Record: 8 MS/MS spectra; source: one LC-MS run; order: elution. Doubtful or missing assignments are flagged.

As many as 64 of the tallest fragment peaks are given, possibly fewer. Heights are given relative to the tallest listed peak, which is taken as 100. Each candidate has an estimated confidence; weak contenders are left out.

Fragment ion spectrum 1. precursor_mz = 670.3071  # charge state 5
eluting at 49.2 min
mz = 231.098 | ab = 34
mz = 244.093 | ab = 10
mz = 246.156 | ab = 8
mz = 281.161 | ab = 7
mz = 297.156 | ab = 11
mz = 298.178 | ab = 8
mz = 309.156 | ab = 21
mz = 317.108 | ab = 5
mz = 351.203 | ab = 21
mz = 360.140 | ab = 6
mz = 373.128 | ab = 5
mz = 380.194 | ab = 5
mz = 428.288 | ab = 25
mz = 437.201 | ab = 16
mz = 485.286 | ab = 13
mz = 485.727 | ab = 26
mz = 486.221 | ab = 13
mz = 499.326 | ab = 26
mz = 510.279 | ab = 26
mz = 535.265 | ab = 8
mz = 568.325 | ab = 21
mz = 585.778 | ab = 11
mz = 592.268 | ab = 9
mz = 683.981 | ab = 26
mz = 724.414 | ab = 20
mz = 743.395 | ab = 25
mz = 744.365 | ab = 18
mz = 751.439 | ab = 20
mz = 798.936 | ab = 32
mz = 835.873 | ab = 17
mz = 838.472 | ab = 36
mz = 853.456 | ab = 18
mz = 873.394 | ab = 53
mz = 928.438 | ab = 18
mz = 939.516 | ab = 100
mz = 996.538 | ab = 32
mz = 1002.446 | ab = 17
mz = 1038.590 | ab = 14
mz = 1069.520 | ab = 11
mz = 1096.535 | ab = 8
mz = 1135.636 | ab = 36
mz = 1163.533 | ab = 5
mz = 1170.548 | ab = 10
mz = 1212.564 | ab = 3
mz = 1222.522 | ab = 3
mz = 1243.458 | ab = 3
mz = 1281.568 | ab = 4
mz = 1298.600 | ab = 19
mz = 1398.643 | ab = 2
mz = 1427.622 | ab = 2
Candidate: SDNEETLGRPAQPPNAGESPHS(ph)PGVEDAPIAK
Reliability: 80%
Other possibilities: SDNEETLGRPAQPPNAGES(ph)PHSPGVEDAPIAK - 5%; none of these - 15%
These differ only in where the modification sits.
Fragment assignments, assuming the first:
297.156 → internal PAQ
309.156 → internal PPN
317.108 → b3
360.140 → internal EET
380.194 → internal PPNA
428.288 → y4
499.326 → y5
585.778 → b11 2+
683.981 → y20 3+
743.395 → y7
835.873 → y16 2+
996.538 → y10
1002.446 → b9
1163.533 → y11
1170.548 → b11
1281.568 → b12-NH3
1298.600 → b12

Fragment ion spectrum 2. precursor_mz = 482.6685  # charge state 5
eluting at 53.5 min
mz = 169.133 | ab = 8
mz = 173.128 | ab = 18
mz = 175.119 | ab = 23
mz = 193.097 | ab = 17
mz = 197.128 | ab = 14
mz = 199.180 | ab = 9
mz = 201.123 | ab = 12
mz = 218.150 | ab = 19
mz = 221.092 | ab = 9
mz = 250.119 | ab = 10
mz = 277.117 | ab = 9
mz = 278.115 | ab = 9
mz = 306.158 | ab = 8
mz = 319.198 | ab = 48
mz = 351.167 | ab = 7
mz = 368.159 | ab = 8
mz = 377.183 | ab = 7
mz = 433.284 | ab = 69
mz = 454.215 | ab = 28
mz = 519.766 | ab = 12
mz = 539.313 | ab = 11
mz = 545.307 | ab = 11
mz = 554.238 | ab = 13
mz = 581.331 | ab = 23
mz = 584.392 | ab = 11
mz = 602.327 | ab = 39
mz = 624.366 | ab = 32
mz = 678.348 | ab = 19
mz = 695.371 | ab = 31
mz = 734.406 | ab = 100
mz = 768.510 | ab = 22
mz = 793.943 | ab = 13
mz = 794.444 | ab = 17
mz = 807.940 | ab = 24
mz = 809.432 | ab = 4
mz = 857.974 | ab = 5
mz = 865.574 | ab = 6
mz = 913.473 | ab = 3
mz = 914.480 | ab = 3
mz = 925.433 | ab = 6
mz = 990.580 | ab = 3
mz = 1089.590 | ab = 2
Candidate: LIRDKVAGHSLGYGFVNYVTAK picked at isotope +1
Reliability: 90%
Other possibilities: n/a
Mods: none | Cleavages seen: 9 of 21 | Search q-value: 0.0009 | Order taken from the database: L1-H9, L11-G12, Y13-G14, Y18-V19, A21-K22
Fragment assignments:
193.097 → internal GY-CO
199.180 → a2
201.123 → y2-NH3
218.150 → y2
221.092 → internal GY
250.119 → internal NY-CO
278.115 → internal NY
319.198 → y3
368.159 → internal YGF
377.183 → internal VNY
539.313 → b10 2+
581.331 → y5
624.366 → b12 2+
678.348 → y6-NH3
695.371 → y6
734.406 → b14 2+
794.444 → y7
807.940 → b15 2+
990.580 → b9

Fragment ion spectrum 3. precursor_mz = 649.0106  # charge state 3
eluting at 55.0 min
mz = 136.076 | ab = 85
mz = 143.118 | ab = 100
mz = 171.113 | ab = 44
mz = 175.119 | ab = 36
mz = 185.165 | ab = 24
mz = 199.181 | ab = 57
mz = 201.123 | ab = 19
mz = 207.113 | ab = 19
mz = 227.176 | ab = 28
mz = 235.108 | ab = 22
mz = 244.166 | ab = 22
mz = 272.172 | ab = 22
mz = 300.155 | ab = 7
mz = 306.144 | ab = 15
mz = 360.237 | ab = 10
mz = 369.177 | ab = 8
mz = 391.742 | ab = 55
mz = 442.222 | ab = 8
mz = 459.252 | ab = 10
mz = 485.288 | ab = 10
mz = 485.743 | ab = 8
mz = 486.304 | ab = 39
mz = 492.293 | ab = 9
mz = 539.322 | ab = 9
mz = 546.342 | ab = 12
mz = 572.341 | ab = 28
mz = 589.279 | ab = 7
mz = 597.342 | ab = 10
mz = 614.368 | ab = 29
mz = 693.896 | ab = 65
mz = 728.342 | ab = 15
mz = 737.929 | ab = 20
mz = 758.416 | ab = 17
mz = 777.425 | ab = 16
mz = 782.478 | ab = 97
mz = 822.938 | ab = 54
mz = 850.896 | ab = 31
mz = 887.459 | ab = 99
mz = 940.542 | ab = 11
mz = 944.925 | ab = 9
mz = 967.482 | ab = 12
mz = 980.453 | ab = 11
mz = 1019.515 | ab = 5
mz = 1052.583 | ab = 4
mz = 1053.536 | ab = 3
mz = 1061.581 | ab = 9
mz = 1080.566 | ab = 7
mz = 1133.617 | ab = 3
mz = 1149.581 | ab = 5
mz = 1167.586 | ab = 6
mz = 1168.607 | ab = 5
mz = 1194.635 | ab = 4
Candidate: GLEEEPRGVISYQTLPR picked at isotope +1
Reliability: 99%
Other possibilities: n/a
Mods: none | Cleavages seen: 11 of 16 | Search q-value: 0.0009 | Order taken from the database: G1-L2, P6-V9, T14-L15
Fragment assignments:
136.076 → imm(Y)
143.118 → a2
171.113 → b2
175.119 → y1
201.123 → internal IS
272.172 → y2
300.155 → b3
486.304 → y4
614.368 → y5
693.896 → y12 2+
758.416 → y13 2+
777.425 → y6
822.938 → y14 2+
887.459 → y15 2+
967.482 → b9
1080.566 → b10
1149.581 → b11-H2O

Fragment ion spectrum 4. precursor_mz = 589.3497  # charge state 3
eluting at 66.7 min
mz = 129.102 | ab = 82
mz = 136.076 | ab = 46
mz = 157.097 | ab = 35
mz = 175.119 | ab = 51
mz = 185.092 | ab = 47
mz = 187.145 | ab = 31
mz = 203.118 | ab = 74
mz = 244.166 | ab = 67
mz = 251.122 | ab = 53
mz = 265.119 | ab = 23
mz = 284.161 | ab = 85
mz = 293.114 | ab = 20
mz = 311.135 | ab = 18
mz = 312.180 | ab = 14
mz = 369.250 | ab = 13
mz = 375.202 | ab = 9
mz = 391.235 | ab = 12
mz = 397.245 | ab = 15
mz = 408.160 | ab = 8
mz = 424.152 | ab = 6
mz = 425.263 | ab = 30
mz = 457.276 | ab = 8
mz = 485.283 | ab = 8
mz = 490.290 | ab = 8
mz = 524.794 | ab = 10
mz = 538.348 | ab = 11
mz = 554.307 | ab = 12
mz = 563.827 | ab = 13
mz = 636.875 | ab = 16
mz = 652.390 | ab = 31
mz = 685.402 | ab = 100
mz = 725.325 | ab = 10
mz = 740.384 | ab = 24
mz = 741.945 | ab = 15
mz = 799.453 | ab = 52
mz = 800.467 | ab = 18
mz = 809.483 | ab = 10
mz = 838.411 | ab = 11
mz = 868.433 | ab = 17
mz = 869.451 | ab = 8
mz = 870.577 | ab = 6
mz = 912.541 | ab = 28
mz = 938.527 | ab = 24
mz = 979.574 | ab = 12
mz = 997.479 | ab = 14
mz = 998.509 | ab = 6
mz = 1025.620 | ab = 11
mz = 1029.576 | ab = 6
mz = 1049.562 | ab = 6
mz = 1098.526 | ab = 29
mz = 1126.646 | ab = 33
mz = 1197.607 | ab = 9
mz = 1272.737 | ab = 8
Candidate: SPVIPPLGPR(me2)YAVFPK
Reliability: 35%
Other possibilities: none of these - 65%
Fragment assignments:
129.102 → y1-H2O
136.076 → imm(Y)
157.097 → a2
185.092 → b2
244.166 → y2
284.161 → b3
369.250 → a4
391.235 → y3
397.245 → b4
636.875 → y11 2+
685.402 → y12 2+
741.945 → y13 2+
1025.620 → b10-NH3
1272.737 → y11

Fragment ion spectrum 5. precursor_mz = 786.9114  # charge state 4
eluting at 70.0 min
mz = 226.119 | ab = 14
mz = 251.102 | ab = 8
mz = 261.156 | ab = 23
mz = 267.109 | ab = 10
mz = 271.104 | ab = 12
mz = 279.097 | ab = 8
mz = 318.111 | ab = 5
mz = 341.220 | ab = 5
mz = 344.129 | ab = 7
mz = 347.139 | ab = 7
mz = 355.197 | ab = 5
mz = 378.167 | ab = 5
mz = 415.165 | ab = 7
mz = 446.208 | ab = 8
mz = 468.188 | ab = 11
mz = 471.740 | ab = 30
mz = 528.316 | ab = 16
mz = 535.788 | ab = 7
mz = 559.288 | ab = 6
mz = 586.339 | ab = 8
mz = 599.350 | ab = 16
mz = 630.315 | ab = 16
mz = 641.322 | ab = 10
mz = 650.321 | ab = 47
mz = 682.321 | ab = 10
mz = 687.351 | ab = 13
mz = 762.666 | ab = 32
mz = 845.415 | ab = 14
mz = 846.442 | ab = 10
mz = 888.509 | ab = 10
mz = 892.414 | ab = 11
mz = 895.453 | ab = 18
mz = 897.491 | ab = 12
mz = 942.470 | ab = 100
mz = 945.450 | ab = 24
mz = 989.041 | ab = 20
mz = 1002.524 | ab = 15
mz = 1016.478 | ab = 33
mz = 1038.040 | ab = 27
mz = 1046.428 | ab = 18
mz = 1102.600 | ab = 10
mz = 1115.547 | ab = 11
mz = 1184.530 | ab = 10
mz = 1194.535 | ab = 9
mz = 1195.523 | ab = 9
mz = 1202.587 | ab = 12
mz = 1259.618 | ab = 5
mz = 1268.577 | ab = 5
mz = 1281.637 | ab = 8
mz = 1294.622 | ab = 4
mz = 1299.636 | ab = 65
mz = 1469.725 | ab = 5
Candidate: SNS(ph)PKEFLAGAARPGLLTLAKPMDAPAVNK
Reliability: 70%
Other possibilities: S(ph)NSPKEFLAGAARPGLLTLAKPMDAPAVNK - 15%
These differ only in where the modification sits.
Fragment assignments, assuming the first:
261.156 → y2
271.104 → b3-H3PO4
318.111 → internal MDA
344.129 → internal PMD
355.197 → internal PKE
415.165 → internal PMDA
471.740 → y9 2+
528.316 → y5
535.788 → y10 2+
599.350 → y6
845.415 → y8
895.453 → b17 2+
942.470 → y9
989.041 → b20-H3PO4 2+
1002.524 → b19 2+
1038.040 → b20 2+

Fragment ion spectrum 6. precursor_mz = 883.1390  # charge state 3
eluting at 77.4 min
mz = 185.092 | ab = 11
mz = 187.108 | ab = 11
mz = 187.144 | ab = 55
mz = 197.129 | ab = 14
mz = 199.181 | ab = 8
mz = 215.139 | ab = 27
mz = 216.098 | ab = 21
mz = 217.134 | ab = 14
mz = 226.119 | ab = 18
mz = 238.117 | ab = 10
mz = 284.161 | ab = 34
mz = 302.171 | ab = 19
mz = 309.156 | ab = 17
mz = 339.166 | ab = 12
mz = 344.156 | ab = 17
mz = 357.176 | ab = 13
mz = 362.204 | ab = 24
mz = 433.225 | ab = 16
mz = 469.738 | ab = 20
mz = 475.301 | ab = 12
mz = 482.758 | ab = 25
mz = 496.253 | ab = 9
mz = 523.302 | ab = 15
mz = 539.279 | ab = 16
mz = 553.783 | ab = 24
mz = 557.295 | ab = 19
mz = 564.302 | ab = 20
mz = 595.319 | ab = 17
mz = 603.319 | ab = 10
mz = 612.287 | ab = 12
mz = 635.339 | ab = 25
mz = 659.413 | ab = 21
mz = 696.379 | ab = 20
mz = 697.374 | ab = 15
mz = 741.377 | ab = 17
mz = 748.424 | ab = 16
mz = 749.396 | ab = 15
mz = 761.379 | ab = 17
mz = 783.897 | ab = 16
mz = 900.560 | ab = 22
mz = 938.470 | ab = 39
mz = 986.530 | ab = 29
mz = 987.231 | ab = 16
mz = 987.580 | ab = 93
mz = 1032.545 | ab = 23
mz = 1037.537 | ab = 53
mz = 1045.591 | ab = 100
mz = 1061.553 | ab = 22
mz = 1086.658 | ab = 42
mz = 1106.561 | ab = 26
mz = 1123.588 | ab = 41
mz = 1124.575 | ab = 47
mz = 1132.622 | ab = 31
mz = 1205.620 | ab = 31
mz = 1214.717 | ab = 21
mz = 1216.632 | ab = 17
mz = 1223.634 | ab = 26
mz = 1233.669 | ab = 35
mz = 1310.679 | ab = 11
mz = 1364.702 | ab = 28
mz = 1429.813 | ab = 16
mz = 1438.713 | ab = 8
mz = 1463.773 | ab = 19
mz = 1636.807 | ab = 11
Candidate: TTPSATSLPQTVVMTSPVTLASQTTK
Reliability: 90%
Other possibilities: n/a
Mods: none | Cleavages seen: 8 of 25 | Order taken from the database: T1-V12, P17-T19, S22-K26
Fragment assignments:
185.092 → b2-H2O
284.161 → internal SPV
302.171 → internal TSL
357.176 → internal TPSA
523.302 → y10 2+
557.295 → internal PSATSL
564.302 → y5
635.339 → y6
741.377 → b8-H2O
748.424 → y7
1045.591 → y10
1132.622 → y11
1216.632 → y12-NH3
1233.669 → y12
1364.702 → y13
1463.773 → y14

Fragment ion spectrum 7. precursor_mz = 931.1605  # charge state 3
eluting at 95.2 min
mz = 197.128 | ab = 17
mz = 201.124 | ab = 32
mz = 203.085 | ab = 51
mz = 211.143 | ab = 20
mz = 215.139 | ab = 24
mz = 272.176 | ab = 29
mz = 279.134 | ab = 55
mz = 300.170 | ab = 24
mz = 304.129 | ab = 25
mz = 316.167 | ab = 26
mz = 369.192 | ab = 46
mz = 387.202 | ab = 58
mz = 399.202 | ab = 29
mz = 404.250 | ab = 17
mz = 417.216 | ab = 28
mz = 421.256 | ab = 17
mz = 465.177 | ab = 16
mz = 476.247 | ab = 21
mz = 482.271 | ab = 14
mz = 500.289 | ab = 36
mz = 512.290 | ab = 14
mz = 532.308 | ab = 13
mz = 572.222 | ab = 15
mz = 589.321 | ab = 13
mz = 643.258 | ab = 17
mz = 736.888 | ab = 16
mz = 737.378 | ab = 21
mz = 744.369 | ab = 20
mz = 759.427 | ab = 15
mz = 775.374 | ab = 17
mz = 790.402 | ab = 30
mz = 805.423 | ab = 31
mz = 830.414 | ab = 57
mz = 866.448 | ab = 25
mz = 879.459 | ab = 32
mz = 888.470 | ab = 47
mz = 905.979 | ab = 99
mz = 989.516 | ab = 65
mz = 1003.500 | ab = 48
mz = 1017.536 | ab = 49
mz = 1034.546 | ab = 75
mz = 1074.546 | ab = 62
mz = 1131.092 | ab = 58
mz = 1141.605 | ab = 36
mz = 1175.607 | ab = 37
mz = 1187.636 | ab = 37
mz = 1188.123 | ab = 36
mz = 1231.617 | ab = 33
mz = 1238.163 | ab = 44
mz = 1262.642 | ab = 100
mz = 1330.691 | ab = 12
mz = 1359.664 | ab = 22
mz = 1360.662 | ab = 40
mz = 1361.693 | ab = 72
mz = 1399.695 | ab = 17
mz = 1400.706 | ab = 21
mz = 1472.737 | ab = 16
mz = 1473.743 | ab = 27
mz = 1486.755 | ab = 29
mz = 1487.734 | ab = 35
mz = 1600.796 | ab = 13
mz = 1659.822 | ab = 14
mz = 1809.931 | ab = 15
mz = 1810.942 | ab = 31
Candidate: MALTLLDYLFHREVQAVSNLSGQGK picked at isotope +1
Reliability: 98%
Other possibilities: n/a
Mods: none | Cleavages seen: 12 of 24 | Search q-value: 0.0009 | Order taken from the database: M1-A2, D7-L9, R12-E13, V14-V17, S18-N19, S21-K25
Fragment assignments:
203.085 → b2
316.167 → b3
399.202 → b4-H2O
417.216 → b4
476.247 → y5
512.290 → b5-H2O
589.321 → y6
736.888 → y14 2+
790.402 → y8
805.423 → y15 2+
1034.546 → b9
1074.546 → y19 2+
1131.092 → y20 2+
1187.636 → y12
1238.163 → y22 2+

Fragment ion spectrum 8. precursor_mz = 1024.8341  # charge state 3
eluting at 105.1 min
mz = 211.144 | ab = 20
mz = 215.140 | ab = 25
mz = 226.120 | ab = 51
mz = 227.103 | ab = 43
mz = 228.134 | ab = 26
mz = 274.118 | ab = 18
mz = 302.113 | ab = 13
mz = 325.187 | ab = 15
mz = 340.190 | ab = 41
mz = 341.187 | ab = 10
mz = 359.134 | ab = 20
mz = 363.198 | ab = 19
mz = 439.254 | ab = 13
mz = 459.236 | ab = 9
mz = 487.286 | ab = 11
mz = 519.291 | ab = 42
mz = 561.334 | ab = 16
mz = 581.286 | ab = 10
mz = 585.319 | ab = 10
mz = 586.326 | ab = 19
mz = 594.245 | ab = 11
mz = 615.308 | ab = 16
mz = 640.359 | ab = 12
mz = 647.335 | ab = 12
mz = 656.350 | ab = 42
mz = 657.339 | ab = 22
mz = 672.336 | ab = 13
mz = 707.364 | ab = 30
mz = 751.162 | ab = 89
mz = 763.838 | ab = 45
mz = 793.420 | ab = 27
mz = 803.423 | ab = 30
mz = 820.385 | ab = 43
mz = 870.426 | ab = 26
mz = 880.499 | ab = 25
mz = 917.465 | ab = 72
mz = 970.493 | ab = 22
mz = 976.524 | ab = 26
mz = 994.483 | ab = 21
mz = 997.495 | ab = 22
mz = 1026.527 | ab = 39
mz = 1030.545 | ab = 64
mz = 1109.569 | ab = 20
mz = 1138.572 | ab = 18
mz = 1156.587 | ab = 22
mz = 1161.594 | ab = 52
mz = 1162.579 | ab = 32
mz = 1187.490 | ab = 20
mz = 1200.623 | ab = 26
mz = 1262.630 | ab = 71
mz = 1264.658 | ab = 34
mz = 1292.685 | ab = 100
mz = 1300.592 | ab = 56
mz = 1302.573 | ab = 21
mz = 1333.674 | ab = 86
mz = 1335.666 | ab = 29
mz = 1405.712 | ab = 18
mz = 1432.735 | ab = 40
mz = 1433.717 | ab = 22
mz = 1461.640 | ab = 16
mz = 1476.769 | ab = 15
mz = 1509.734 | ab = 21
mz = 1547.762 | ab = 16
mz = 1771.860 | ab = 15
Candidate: DWGWKHDFDLPELVATMLNFHGVSTR picked at isotope +1
Reliability: 99%
Other possibilities: n/a
Mods: none | Cleavages seen: 15 of 25 | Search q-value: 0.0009 | Order taken from the database: D1-W2, W4-D9, P11-E12, G22-V23, S24-R26
Fragment assignments:
211.144 → internal LP
227.103 → internal PE
228.134 → internal LN
274.118 → a2
302.113 → b2
340.190 → internal LPE
359.134 → b3
363.198 → y3
439.254 → internal PELV
459.236 → y8 2+
519.291 → y5
581.286 → y10 2+
594.245 → b9 2+
656.350 → y6
763.838 → b12 2+
803.423 → y7
820.385 → b13 2+
917.465 → y8
1030.545 → y9
1161.594 → y10
1187.490 → b9
1262.630 → y11
1300.592 → b10
1333.674 → y12
1432.735 → y13

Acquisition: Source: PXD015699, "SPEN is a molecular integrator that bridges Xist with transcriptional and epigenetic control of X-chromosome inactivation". Sample species: Mus musculus. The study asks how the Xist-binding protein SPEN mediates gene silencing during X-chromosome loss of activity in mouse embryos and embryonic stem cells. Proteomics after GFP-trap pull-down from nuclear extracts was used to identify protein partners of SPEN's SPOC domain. Conditions of this sample: material: nuclear extract; extract: GFP-trap immunoprecipitate. Digestion enzyme: trypsin. The instrument was Q Exactive HF-X, and the fragmentation method was HCD.